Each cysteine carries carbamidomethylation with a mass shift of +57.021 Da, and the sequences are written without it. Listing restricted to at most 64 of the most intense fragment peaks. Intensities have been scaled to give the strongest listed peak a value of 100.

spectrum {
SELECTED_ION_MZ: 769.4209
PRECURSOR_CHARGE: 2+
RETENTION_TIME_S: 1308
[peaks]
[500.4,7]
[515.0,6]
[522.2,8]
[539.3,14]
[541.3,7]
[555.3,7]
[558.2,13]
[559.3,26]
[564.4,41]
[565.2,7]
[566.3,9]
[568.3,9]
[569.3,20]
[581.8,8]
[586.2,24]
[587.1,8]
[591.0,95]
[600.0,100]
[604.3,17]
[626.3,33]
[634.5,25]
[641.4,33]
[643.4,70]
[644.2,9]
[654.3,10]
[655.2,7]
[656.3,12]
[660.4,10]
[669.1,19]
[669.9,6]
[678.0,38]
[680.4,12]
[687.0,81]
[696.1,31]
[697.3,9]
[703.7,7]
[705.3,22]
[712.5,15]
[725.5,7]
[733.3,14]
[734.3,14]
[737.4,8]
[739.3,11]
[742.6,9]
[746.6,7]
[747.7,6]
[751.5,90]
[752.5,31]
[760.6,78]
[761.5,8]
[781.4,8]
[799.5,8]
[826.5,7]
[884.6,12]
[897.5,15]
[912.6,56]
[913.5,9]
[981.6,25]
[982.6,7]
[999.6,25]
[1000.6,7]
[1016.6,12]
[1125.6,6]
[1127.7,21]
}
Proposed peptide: KQRVEASISKASSF
Estimated confidence: almost certain
Calculated mass: 1536.8260 Da; Error: +0.8 ppm; Cleavages seen: 10 of 13; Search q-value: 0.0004; Species: Homo sapiens
Annotated peaks:
ion	m/z
y5-NH3	522.2
y5	539.3
b10²⁺	564.4
b11²⁺	600.0
y6	626.3
b5	641.4
b12²⁺	643.4
b13²⁺	687.0
b6	712.5
y7	739.3
prec-H2O²⁺	760.6
b7-H2O	781.4
b7	799.5
y8	826.5
a8	884.6
y9	897.5
b8	912.6
b8 13C	913.5
b9-H2O	981.6
b9	999.6
b9 13C	1000.6
y11	1125.6
b10	1127.7

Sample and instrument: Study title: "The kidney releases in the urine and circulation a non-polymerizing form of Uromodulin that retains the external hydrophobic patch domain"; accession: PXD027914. This one is from Homo sapiens. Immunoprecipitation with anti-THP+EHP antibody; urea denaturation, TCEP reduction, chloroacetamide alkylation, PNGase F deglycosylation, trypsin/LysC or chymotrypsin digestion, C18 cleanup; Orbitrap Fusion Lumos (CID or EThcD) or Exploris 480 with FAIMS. Sample conditions: method: Orbitrap Fusion Lumos, chymotrypsin digest, CID. Proteins were digested with chymotrypsin. Peptide fragmentation: CID. Low-resolution MS/MS; allow 0.5 m/z on fragment masses.